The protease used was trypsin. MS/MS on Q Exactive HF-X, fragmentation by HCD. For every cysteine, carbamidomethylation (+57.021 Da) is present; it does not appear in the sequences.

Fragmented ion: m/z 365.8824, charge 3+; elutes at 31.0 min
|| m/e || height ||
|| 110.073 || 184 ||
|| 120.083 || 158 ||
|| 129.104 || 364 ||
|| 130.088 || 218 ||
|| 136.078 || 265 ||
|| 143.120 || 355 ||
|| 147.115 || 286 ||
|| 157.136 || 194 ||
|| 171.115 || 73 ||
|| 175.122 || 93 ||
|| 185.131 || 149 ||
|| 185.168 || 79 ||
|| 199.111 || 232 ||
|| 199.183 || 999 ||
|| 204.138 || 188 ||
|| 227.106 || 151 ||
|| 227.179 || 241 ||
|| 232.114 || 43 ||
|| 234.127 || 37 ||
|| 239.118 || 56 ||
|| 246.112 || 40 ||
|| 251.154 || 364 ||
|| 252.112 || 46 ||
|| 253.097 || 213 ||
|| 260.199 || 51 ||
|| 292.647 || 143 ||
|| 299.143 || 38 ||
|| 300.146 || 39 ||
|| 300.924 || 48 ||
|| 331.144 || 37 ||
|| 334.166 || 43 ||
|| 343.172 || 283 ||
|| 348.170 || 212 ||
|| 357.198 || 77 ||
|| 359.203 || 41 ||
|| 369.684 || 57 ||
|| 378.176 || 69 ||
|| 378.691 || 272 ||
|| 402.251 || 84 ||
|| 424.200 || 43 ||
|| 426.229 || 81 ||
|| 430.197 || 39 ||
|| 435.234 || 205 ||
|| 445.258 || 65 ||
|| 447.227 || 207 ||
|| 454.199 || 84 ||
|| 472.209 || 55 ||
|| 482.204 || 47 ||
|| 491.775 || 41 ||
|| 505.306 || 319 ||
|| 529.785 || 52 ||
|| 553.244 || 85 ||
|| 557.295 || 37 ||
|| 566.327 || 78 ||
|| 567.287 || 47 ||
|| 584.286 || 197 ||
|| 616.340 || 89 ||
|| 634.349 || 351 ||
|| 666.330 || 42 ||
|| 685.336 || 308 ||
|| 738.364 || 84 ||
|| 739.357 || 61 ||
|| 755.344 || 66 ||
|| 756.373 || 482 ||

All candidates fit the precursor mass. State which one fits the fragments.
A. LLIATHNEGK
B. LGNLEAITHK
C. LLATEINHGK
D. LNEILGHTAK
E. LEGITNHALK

A fits best. Count of matched b and y ions: 12 for A, 3 for B, 5 for C, 2 for D and 3 for E.

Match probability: 0.99
Explained peaks: immonium H at 110.073, y1-H2O at 129.104, y1-NH3 at 130.088, y1 at 147.115, int(IA-CO) at 157.136, int(IA) at 185.131, a2 at 199.183, y2 at 204.138, b2 at 227.179, int(TH) at 239.118, int(HN) at 252.112, y5++ at 292.647, y6-H2O++ at 334.166, y6++ at 343.172, y7-H2O++ at 369.684, y7++ at 378.691, int(ATHN) at 424.200, y8-H2O++ at 426.229, y4-NH3 at 430.197, y8++ at 435.234, y4 at 447.227, int(THNE) at 482.204, y9++ at 491.775, y5 at 584.286, y6 at 685.336, y7-H2O at 738.364, y7 at 756.373